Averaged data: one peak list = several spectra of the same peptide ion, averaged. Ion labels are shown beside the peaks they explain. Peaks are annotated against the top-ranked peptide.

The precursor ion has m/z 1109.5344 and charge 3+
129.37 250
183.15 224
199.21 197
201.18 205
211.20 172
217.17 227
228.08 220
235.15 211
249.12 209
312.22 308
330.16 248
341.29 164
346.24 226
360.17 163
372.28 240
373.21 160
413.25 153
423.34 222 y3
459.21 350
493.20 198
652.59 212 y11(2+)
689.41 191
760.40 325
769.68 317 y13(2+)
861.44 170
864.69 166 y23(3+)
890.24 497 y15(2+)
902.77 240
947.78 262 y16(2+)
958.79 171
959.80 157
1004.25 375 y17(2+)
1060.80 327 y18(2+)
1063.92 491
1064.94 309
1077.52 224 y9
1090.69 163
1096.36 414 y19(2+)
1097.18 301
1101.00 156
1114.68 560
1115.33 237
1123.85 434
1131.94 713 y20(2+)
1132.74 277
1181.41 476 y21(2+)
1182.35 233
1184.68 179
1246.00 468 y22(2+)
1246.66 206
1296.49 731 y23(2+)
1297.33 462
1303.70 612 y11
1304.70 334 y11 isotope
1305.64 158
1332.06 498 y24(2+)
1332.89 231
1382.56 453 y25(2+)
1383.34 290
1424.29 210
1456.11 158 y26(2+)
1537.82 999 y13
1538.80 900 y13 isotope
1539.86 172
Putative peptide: ASEEM(+15.99)TATEVAALLDLKPHPEGGFYTETFR (high)
Monoisotopic mass: 3325.5813 Da; Intensity explained: 47%; Stretches of unproven order: A1-E4, L16-K17, P18-H19, P20-E21, G22-E27, T28-R30

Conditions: Sampled organism(s): Zea mays. Acquired with HCD fragmentation. Fragment tolerance: 0.5 m/z.